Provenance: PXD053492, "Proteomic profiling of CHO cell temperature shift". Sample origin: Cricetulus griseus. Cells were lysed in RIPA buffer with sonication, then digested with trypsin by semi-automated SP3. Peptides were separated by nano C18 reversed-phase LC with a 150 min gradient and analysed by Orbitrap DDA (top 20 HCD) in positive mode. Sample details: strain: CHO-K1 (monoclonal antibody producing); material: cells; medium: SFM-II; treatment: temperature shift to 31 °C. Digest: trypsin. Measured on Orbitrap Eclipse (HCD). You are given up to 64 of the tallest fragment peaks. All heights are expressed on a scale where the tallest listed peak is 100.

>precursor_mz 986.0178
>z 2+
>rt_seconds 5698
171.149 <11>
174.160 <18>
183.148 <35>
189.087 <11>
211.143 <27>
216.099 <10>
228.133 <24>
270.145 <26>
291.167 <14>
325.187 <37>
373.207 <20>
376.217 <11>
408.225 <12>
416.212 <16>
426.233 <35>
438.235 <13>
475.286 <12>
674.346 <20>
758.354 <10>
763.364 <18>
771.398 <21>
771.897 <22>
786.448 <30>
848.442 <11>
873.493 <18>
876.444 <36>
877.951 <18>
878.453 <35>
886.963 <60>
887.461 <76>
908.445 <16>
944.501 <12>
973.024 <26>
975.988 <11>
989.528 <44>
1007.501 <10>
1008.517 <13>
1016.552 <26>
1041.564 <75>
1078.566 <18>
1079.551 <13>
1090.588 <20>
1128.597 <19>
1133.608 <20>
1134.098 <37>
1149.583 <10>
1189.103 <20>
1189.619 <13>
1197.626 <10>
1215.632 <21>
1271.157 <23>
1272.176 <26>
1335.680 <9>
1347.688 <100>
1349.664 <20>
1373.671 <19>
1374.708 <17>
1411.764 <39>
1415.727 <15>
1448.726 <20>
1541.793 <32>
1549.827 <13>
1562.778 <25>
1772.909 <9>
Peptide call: VVPINTPTAAVDQNLFSGK, 0.90
Modified residues: none; Elemental formula: C88H143N23O28; Monoisotopic mass: 1970.0473 Da; Explained intensity: 37%; Precursor neutral mass: 1970.021 Da
Annotation: 291.167 [y3], 438.235 [y4], 908.445 [y8], 1007.501 [y9], 1078.566 [y10], 1149.583 [y11], 1347.688 [y13], 674.346 [y13++], 1448.726 [y14], 1562.778 [y15], 1772.909 [y17], 886.963 [y17++], 877.951 [y17-H2O++], 878.453 [y17-NH3++], 171.149 [a2], 270.145 [internal-PTA], 325.187 [internal-PIN], 426.233 [internal-PINT], 887.461 [y17++ isotope]